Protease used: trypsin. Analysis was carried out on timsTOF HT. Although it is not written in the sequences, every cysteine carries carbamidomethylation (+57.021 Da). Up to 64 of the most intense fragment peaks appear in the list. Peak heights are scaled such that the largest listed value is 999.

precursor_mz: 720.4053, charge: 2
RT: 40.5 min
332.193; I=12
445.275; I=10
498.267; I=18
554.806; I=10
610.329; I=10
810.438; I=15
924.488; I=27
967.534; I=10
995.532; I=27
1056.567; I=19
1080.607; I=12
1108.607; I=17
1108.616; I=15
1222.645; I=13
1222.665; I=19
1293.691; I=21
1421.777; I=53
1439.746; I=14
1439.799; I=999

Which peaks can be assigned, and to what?
1439.799 parent; 924.488 b8; 995.532 b9; 1293.691 b12; 1056.567 y10; 498.267 b9(2+); 1108.607 b10; 810.438 b7; 1222.645 b11; 332.193 y3; 1080.607 a10; 445.275 y4; 610.329 b5; 967.534 a9; 554.806 b10(2+)

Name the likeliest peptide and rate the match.
INRPESLNALNAK, probability 99%

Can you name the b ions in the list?
b5, b7, b8, b9, b10, b11 and b12.

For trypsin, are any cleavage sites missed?
It has none.

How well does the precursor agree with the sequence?
Calculation gives m/z 720.4019, hence an error of +4.7 ppm.

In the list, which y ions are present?
y3, y4 and y10.